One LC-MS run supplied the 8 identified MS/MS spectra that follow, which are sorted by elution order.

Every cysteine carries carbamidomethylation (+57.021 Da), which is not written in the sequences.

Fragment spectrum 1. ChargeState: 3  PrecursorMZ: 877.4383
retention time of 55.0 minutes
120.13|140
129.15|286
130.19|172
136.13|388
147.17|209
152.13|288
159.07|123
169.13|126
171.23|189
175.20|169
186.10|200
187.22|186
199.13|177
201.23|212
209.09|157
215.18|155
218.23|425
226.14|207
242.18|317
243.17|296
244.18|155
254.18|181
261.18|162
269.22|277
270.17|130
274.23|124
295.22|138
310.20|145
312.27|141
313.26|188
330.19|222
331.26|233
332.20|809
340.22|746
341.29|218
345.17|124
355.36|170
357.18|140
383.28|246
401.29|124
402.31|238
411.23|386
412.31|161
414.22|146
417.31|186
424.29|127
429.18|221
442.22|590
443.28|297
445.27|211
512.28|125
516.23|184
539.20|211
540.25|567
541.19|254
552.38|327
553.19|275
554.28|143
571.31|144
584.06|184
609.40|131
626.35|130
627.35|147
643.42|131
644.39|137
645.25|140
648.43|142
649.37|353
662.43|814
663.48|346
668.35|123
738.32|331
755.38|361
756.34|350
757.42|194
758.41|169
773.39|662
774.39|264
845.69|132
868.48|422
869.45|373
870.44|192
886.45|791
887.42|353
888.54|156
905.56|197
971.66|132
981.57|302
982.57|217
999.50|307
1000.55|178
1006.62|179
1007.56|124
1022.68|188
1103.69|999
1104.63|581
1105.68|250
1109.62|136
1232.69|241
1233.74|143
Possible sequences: {"QPMAESELLQGTLEPTNEPYAIAK": "very strong"}
Monoisotopic mass: 2629.2945 Da | Protein's organism: Escherichia coli
Explained peaks:
1103.69	y10
662.43	y6
886.45	b8
340.22	b3-NH3
773.39	b7
1104.63	y10 iso1
540.25	b5-NH3
218.23	y2
868.48	b8-H2O
136.13	Y immonium
411.23	b4-NH3
755.38	b7-H2O or b14-H2O++
887.42	b8 iso1
663.48	y6 iso1
552.38	y10++
999.50	b9
981.57	b9-H2O
129.15	y1-H2O
774.39	b7 iso1
541.19	b5-NH3 iso1
1232.69	y11
402.31	y4
331.26	y3
982.57	b9-H2O iso1
201.23	y2-NH3
147.17	y1
226.14	b2
905.56	y8
313.26	y3-H2O
1006.62	y9
1000.55	b9 iso1
627.35	b6-NH3
1233.74	y11 iso1
357.18	b3
644.39	b6 or y6-H2O
1109.62	b10-H2O
643.42	b12++
626.35	b6-H2O
1007.56	y9 iso1

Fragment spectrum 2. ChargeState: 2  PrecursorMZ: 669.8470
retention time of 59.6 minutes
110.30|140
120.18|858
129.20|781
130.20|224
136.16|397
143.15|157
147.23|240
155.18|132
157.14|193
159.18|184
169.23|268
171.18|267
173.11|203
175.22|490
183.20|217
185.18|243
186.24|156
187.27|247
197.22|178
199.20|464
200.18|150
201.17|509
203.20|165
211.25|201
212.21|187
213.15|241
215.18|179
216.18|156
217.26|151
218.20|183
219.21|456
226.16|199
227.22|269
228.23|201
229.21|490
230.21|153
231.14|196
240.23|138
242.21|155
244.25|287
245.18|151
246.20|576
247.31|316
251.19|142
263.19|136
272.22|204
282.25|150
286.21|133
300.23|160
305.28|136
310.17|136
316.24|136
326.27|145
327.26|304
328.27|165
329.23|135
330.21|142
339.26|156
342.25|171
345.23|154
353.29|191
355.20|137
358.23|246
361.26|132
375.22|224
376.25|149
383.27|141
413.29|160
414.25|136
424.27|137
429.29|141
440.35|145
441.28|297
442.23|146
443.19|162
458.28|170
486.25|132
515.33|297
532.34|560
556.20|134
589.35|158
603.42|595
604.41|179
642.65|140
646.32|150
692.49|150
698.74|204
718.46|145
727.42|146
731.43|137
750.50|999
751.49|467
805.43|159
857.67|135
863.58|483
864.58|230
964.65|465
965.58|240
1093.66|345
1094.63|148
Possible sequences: {"MNETLFAPLFR": "very strong"}
Monoisotopic mass: 1337.6802 Da | Protein's organism: Escherichia coli
Explained peaks:
750.50	y6
120.18	F immonium
603.42	y5
246.20	b2
532.34	y4
175.22	y1
229.21	b2-NH3
863.58	y7
751.49	y6 iso1
964.65	y8
1093.66	y9
515.33	y4-NH3
358.23	b3-NH3
965.58	y8 iso1
864.58	y7 iso1
375.22	b3
157.14	y1-H2O
218.20	a2
604.41	y5 iso1
458.28	b4-H2O
589.35	b5
1094.63	y9 iso1

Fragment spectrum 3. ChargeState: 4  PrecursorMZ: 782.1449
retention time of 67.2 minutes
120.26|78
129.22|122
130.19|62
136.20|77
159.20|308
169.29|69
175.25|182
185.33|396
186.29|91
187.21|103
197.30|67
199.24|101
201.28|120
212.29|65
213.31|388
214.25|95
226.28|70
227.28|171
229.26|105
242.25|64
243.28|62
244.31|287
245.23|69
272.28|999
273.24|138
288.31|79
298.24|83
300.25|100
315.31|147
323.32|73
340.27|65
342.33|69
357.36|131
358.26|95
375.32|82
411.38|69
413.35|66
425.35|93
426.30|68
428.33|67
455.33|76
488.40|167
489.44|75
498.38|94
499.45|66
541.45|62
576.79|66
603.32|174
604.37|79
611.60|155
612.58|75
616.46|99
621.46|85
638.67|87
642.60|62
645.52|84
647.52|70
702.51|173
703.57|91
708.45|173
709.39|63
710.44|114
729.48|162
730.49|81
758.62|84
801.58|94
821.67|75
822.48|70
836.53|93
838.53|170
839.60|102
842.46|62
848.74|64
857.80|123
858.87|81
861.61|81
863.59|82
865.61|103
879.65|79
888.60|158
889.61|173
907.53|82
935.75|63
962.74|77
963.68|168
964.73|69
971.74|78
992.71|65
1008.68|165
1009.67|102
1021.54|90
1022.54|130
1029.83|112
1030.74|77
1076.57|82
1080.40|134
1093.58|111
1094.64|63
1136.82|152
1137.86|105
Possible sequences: {"IVMPPKPDENTAALWQQLADAQSSFDPR": "strong"}
Monoisotopic mass: 3124.5288 Da | Protein's organism: Escherichia coli
Explained peaks:
272.28	y2
185.33	a2
213.31	b2
159.20	W immonium
175.25	y1
708.45	y6
1136.82	b21-H2O++
1022.54	y9
1093.58	y10
836.53	y7
621.46	y5
1076.57	y10-NH3
907.53	y8
120.26	F immonium
647.52	b12++
413.35	a4
1094.64	y10 iso1
709.39	y6 iso1

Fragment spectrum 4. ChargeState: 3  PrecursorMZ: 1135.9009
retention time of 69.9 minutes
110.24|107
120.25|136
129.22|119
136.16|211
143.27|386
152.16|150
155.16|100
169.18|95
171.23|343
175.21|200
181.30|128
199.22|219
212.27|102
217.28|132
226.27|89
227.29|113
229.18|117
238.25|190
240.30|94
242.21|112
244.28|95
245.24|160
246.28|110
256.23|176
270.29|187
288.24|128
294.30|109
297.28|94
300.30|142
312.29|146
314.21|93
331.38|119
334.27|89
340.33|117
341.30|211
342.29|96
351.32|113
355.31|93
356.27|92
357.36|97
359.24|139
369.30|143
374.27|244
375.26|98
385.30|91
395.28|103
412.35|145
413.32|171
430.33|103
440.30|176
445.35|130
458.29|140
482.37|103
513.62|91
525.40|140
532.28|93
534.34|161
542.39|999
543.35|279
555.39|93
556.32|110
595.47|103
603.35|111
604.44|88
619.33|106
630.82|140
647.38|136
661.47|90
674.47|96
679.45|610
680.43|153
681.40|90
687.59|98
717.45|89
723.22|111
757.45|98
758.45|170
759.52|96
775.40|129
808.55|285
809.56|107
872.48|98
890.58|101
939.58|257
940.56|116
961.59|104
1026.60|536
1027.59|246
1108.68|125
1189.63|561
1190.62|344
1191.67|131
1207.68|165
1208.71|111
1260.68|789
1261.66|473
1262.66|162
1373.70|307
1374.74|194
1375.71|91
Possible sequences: {"AVEGTPFECLKDAFVGPTLIAYSMEHPGAAAR": "strong"}
Monoisotopic mass: 3404.6533 Da | Protein's organism: Escherichia coli
Explained peaks:
542.39	y6
1260.68	y12
679.45	y7
1189.63	y11
1026.60	y10
1261.66	y12 iso1
143.27	a2
1190.62	y11 iso1
171.23	b2
1373.70	y13
808.55	y8
543.35	y6 iso1
939.58	y9
1027.59	y10 iso1
136.16	Y immonium
175.21	y1
1374.74	y13 iso1
440.30	b5-H2O
680.43	y7 iso1
300.30	b3 or y3-NH3
525.40	y6-NH3
458.29	b5
120.25	F immonium
445.35	y5
229.18	y2-NH3
940.56	y9 iso1
246.28	y2
110.24	H immonium
809.56	y8 iso1
430.33	a5
595.47	y11++
357.36	b4
674.47	b12++ or a7
555.39	b6
661.47	y7-H2O

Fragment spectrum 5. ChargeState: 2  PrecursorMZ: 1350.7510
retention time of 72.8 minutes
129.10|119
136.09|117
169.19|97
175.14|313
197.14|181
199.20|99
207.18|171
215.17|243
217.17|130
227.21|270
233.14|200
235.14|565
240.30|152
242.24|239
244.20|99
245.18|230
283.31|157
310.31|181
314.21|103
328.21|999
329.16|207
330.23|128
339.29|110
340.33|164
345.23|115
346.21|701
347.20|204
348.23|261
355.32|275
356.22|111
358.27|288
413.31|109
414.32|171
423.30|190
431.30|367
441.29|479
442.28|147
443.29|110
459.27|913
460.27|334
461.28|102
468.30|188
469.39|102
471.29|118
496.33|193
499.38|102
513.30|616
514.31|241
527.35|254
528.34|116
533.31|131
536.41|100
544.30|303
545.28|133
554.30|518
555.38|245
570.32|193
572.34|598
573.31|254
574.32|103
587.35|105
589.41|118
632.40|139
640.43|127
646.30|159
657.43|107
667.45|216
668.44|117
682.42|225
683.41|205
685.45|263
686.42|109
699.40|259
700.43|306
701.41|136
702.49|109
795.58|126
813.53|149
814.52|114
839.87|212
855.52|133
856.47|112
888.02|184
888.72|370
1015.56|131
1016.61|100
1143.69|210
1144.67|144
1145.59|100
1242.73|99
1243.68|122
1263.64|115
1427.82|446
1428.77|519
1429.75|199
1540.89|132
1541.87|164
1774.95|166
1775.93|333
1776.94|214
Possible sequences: {"LTMLLLQLPHIGQVQCGVWPAAVR": "very strong"}
Monoisotopic mass: 2699.4768 Da | Protein's organism: Escherichia coli
Explained peaks:
328.21	b3-H2O
459.27	b4
346.21	b3
513.30	y5
572.34	b5
554.30	b5-H2O
441.29	b4-H2O
1427.82	y13
431.30	a4
460.27	b4 iso1
175.14	y1
544.30	a5
685.45	b6
699.40	y6
573.31	b5 iso1
555.38	b5-H2O iso1
215.17	b2
514.31	y5 iso1
682.42	y6-NH3
667.45	b6-H2O
1143.69	b10-NH3 or y10
496.33	y5-NH3
888.02	y16++
197.14	b2-H2O
1774.95	y16
813.53	b7
442.28	b4-H2O iso1
855.52	y8
1540.89	y14 or b14-NH3
1015.56	y9
795.58	b7-H2O
1243.68	y22++
668.44	b6-H2O iso1
345.23	y3
686.42	b6 iso1
657.43	a6
1016.61	y9 iso1
1242.73	y11

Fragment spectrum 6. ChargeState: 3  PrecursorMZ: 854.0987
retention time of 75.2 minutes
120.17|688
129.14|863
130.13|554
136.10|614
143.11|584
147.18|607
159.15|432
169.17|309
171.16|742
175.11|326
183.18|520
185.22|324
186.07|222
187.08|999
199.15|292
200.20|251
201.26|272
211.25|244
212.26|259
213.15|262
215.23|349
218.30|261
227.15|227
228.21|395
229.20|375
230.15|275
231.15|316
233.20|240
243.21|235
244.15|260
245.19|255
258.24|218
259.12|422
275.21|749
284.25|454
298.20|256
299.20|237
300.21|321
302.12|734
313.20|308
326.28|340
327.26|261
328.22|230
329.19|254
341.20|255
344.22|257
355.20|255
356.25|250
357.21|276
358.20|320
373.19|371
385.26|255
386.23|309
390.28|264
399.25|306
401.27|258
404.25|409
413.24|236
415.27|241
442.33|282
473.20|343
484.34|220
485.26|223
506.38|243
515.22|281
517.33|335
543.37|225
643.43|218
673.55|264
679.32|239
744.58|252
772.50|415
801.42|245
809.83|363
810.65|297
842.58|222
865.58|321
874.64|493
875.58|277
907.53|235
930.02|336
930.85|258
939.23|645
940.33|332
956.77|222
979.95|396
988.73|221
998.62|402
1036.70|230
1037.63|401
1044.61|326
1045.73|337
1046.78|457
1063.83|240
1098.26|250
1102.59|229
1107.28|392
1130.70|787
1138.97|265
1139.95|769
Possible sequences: {"LGIGEDVEEM[Oxidation]LQSDLRLELEGAK": "very strong"}
Monoisotopic mass: 2559.2738 Da | Protein's organism: Escherichia coli
Explained peaks:
129.14	y1-H2O
275.21	y3
171.16	b2
939.23	y16++
147.18	y1
143.11	a2
874.64	y15++
284.25	b3
404.25	y4
809.83	y14++
517.33	y5
442.33	a5
1138.97	y20++
218.30	y2
341.20	b4
988.73	y17++

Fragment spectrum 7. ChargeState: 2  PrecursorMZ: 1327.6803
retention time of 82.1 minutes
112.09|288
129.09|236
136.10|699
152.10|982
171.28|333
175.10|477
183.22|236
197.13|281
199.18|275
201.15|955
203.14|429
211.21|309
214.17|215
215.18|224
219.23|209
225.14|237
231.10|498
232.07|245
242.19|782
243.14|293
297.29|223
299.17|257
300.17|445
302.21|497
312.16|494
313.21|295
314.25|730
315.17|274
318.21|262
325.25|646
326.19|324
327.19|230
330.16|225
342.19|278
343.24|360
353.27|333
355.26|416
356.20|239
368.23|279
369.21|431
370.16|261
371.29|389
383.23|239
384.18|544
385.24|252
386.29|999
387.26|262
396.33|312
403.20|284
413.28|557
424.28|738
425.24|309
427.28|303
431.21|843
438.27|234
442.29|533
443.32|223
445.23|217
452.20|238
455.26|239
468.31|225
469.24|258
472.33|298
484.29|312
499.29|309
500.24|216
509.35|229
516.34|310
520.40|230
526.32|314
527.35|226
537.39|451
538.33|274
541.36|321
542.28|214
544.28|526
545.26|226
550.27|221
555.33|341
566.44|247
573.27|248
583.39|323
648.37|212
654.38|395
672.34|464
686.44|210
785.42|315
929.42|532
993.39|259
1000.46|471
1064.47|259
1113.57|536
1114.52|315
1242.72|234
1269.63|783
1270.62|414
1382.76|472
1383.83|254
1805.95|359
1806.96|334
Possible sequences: {"MVAELQLPINVIGVLAGCENM[Oxidation]PGGR": "strong"}
Monoisotopic mass: 2653.3390 Da | Protein's organism: Escherichia coli
Explained peaks:
386.29	y4
431.21	b4
413.28	b4-H2O
544.28	b5
231.10	b2
302.21	b3
175.10	y1
672.34	b6
203.14	a2
654.38	b6-H2O
785.42	b7
526.32	b5-H2O
403.20	a4
368.23	y4-H2O
387.26	y4 iso1
993.39	y9
1064.47	y10
545.26	b5 iso1
215.18	y2-NH3
214.17	y2-H2O

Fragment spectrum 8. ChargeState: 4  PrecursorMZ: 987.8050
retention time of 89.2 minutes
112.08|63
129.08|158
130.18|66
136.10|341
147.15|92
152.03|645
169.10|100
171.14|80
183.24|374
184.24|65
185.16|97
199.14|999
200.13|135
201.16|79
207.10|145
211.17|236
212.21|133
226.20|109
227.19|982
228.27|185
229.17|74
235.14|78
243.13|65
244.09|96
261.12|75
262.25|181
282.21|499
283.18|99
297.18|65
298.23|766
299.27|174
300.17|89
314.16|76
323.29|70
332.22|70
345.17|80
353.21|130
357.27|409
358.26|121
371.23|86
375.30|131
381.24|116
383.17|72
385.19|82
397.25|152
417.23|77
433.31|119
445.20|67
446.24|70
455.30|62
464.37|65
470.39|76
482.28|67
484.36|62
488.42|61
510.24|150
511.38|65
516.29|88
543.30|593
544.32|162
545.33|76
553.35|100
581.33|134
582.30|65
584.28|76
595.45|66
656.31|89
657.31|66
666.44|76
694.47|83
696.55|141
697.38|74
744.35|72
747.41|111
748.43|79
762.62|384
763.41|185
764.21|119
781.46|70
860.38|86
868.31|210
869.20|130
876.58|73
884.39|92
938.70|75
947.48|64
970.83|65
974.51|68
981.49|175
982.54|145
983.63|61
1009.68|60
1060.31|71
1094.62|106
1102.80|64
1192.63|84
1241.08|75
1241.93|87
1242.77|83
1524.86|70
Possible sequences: {"LIAYPIAVEALSLIYNKDLLPNPPKTWEEIPALDK": "strong"}
Monoisotopic mass: 3947.1700 Da | Protein's organism: Escherichia coli
Explained peaks:
199.14	a2
227.19	b2
298.23	b3
543.30	y5
357.27	y3-H2O
762.62	y13++
136.10	Y immonium
868.31	y15++
262.25	y2
981.49	y17++
544.32	y5 iso1
129.08	y1-H2O
375.30	y3
358.26	y3-H2O iso1
433.31	a4
244.09	y2-H2O
147.15	y1
656.31	y6
1241.08	y21++
446.24	y4
1102.80	y19++

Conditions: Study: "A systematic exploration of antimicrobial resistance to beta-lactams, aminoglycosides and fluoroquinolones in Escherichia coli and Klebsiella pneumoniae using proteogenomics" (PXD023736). Biological source: Escherichia coli. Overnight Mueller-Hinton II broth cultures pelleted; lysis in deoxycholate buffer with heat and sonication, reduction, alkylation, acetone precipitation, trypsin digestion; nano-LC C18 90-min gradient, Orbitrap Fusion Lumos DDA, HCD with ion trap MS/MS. Experimental condition: material: cell pellet; medium: Mueller-Hinton II broth; time: overnight culture. The digesting enzyme was trypsin. Setup: Orbitrap Fusion Lumos, HCD. Fragment masses are of low resolution, good to about 0.5 m/z.